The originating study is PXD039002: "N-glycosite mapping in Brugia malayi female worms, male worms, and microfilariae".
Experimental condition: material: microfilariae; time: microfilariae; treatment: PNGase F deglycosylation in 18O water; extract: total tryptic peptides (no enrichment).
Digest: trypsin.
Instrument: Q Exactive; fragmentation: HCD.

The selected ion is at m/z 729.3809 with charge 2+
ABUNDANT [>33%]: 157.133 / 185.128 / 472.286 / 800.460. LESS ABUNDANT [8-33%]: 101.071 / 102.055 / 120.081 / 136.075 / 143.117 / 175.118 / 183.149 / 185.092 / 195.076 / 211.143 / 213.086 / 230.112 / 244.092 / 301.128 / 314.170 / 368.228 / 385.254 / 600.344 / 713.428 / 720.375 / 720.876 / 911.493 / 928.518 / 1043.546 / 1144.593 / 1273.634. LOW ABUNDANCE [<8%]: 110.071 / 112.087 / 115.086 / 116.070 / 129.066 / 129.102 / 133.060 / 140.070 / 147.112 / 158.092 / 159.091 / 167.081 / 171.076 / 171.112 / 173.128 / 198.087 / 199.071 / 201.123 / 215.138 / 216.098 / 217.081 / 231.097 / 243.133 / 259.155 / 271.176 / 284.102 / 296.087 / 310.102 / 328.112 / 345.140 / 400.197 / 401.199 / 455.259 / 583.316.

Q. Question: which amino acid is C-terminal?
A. Arginine, R.

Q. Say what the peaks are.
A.
| m/z | ion |
|---|---|
| 175.118 | y1 |
| 385.254 | y3 |
| 472.286 | y4 |
| 600.344 | y5 |
| 713.428 | y6 |
| 800.460 | y7 |
| 928.518 | y8 |
| 1043.546 | y9 |
| 1144.593 | y10 |
| 1273.634 | y11 |
| 185.128 | b2 |
| 314.170 | b3 |
| 158.092 | y1-NH3 |
| 271.176 | y2-NH3 |
| 368.228 | y3-NH3 |
| 455.259 | y4-NH3 |
| 583.316 | y5-NH3 |
| 911.493 | y8-NH3 |
| 157.133 | a2 |
| 720.375 | p-H2O++ |
| 167.081 | int SP-H2O |
| 173.128 | int SL-CO |
| 183.149 | int PL-CO |
| 185.092 | int SP |
| 198.087 | int QS-H2O |
| 199.071 | int TD-H2O |
| 201.123 | int SL |
| 211.143 | int PL |
| 213.086 | int ET-H2O |
| 215.138 | int LE-CO |
| 216.098 | int QS |
| 217.081 | int TD |
| 231.097 | int ET |
| 243.133 | int LE |
| 244.092 | int DQ |
| 345.140 | int TDQ |
| 101.071 | immonium Q |
| 102.055 | immonium E |
| 112.087 | immonium R-NH3 |
| 720.876 | p-H2O++ M+1 |

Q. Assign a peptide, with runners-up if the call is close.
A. ALETDQSLQSPLR
Est. probability: 0.99

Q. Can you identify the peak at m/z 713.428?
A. The peak at m/z 713.428 comes from y6, that is, the last 6 residues (LQSPLR), charge 1+.

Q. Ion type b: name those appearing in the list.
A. b2 and b3.